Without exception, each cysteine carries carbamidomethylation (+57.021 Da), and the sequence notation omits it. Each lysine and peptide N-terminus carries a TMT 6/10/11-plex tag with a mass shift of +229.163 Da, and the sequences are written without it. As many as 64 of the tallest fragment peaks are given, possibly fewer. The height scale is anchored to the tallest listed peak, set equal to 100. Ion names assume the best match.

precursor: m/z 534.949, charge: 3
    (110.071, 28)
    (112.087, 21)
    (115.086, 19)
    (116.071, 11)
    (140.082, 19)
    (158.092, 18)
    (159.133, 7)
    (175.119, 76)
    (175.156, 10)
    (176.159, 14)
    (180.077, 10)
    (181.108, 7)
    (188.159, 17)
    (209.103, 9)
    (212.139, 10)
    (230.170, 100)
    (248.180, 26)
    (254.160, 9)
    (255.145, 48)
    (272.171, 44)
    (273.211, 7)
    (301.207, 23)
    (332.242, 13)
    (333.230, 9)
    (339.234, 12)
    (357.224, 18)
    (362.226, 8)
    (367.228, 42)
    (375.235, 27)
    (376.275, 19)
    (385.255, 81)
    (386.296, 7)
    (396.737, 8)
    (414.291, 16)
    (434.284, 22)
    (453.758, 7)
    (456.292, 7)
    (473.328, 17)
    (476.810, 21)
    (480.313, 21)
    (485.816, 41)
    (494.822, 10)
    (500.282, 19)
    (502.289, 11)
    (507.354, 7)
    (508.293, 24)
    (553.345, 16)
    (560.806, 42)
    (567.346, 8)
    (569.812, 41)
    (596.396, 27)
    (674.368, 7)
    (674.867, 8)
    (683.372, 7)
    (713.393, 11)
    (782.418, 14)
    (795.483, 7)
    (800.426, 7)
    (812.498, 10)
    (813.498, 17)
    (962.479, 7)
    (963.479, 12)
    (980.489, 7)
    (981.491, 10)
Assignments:
immonium H	110.071
immonium R-NH3	112.087
y1-NH3+	158.092
y1+	175.119
intact tag	230.170
y2-H2O+	254.160
y2-NH3+	255.145
y2+	272.171
a1+	339.234
int. LSR	357.224
b4++	362.226
b1+	367.228
y3+	385.255
b5-H3PO4++	396.737
b6-H3PO4++	453.758
b2+	480.313
y4+	500.282
parent-H3PO4+++	502.289
b8-H3PO4++	560.806
b3+	567.346
y6+	713.393
y7-H3PO4+	782.418
Peptide: HLSRS(ph)NVDIPR 0.98
Share of listed intensity explained: 51%; Backbone bonds with an ion: 9 of 10; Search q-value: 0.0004; Protein: Membrane-associated phosphatidylinositol transfer protein 2 (PITPNM2, Q9BZ72); Residues: 640-650; Observed mass: 1601.825 Da

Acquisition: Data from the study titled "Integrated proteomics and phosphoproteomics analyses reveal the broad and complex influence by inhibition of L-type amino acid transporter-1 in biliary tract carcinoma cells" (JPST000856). The biological material was derived from Homo sapiens. Experimental condition: strain: KKU-213; material: biliary tract cancer cells; extract: IMAC phosphopeptide enrichment. Enzyme: trypsin. MS instrument: Q Exactive.